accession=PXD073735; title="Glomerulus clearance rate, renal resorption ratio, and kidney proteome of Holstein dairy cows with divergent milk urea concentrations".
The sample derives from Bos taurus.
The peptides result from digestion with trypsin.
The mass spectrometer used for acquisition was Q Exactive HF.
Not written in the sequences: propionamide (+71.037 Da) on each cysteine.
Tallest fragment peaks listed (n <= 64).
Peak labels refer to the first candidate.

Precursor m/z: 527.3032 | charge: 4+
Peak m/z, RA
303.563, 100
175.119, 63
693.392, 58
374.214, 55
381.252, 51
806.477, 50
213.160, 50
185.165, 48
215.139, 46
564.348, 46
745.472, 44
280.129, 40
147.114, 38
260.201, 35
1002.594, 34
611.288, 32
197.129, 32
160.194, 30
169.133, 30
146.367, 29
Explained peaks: 175.12: y1, 185.17: a2, 213.16: b2, 564.35: y4, 693.39: y5, 806.48: y6, 1002.59: y8
Putative peptide: VLVLGSGYVSEPVLEYLLR
Conf.: probable
Mods: none
Formula: C99H160N22O28
Calculated monoisotopic mass: 2105.1772 Da
Mass error: +3.1 ppm
Measured neutral mass: 2105.184 Da